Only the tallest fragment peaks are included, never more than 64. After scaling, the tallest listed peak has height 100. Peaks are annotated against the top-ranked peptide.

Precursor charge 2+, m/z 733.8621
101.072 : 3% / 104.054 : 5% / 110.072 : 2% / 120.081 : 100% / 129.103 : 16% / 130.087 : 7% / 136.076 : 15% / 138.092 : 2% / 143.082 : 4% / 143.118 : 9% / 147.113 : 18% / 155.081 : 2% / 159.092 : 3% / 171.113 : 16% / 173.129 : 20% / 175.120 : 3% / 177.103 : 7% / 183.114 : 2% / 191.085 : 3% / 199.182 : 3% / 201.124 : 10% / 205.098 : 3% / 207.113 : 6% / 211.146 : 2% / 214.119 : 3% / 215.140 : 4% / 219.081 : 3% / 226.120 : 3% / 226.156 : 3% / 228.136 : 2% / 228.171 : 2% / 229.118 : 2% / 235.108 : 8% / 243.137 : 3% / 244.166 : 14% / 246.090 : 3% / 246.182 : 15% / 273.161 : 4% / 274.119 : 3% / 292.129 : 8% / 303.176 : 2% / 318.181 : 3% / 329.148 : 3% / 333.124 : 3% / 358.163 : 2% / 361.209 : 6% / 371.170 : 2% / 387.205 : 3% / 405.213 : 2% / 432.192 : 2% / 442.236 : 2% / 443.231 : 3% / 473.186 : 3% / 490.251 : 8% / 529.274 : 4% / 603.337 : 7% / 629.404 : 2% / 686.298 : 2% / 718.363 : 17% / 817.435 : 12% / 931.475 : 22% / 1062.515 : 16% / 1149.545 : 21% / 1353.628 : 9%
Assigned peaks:
147.113  y1 +K
246.182  y2 +V
361.209  y3 +D
490.251  y4 +E
603.337  y5 +L
718.363  y6 +D
817.435  y7 +V
931.475  y8 +N
1062.515  y9 +M
1149.545  y10 +S
1353.628  y12 +GF
171.113  b2 +LG
318.181  b3 +F
405.213  b4 +S
129.103  y1-H2O
130.087  y1-NH3
228.171  y2-H2O
387.205  b4-H2O
143.118  a2
177.103  GF-CO internal
191.085  SM-CO internal
201.124  DL-CO internal
205.098  GF internal
207.113  FS-CO internal
214.119  NV internal
219.081  SM internal
229.118  DL internal
235.108  FS internal
246.090  MN internal
274.119  GFS-H2O internal
292.129  GFS internal
329.148  NVD internal
333.124  SMN internal
358.163  DLE internal
432.192  SMNV internal
473.186  DLED internal
104.054  imm M
120.081  imm F
Top candidate: LGFSMNVDLEDVK [firm, 99%]
PTMs: none
Chemical formula: C64H103N15O22S
Calculated mass: 1465.7123 Da
Precursor error: -1.8 ppm
Matched intensity: 78%
Cleavages seen: 12 of 12
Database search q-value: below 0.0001
Species: Bacillus subtilis
Precursor neutral mass: 1465.710 Da

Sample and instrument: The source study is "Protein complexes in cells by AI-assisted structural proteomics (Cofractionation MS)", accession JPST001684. Taxon: Bacillus subtilis subsp. subtilis str. 168. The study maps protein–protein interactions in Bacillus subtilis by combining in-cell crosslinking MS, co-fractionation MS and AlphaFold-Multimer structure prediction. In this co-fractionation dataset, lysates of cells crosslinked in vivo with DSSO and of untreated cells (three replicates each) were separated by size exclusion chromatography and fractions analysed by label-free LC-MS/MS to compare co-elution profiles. Sample details: strain: 168. The sample was digested using trypsin. Spectrometer: Q Exactive.